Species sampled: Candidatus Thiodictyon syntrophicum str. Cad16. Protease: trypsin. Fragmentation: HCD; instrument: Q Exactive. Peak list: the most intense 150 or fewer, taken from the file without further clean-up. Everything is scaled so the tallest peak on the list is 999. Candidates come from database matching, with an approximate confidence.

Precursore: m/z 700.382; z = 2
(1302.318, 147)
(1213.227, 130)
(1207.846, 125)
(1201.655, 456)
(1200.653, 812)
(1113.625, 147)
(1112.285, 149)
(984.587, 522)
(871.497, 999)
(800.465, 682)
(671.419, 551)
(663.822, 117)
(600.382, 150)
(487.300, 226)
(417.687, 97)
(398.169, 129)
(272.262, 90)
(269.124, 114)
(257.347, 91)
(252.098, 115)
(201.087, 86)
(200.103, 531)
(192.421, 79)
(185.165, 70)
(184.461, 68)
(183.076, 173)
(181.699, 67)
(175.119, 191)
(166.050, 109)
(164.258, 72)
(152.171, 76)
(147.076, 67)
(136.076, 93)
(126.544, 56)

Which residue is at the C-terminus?
Arginine, i.e. R.

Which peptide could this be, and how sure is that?
AQSELAEAIAQLR
Reliability: almost certain
Alternatives: nothing close

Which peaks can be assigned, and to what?
y1 175.119, b2-NH3 183.076, b2 200.103, internal AE 201.087, b3-H2O 269.124, b4-H2O 398.169, y4 487.300, y5 600.382, y6 671.419, y7 800.465, y8 871.497, y9 984.587, y10 1113.625, y11 1200.653, y11 M+1 1201.655